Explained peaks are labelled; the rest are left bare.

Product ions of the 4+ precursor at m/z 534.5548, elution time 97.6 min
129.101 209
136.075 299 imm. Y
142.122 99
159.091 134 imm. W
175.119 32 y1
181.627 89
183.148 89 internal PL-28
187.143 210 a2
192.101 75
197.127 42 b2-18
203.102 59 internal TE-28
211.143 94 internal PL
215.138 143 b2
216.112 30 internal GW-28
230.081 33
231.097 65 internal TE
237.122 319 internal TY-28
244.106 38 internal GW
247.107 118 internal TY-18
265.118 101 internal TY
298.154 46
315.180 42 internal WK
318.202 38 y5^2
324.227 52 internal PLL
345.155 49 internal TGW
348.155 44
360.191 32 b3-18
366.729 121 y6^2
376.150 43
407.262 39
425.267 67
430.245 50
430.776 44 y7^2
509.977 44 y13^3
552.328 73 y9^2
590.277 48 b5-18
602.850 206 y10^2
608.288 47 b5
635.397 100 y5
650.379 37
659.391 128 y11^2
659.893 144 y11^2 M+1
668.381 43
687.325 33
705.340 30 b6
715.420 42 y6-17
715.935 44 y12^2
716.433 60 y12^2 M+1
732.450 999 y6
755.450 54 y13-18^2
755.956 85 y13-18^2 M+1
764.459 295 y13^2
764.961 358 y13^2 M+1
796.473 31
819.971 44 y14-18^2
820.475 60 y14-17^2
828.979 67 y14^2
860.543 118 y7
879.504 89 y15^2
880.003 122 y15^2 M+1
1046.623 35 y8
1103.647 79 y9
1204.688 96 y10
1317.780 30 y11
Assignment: ITYTEPLLTGWKPPLHIR [99%]
Chemical formula: C102H159N25O25 | Monoisotopic mass: 2134.1939 Da | Share of listed intensity explained: 86% | Backbone bonds with an ion: 13 of 17 | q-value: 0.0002 | Neutral mass: 2134.190 Da | Termini: one end was not made by the enzyme | Residues the ladder does not order: I1-T2, P14-I17

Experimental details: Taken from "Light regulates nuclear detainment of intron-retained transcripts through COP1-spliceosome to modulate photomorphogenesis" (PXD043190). Sample origin: Arabidopsis thaliana. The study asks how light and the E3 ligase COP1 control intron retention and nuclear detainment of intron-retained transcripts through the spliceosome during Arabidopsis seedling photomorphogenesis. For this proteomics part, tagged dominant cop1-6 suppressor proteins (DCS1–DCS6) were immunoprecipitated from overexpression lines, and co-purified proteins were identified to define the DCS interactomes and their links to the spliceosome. The sample: genotype: DCS2 overexpression (YFP tag); treatment: immunoprecipitation bait DCS2 (YFP tag). Digest: trypsin. Instrument = Orbitrap Fusion; fragmentation = HCD.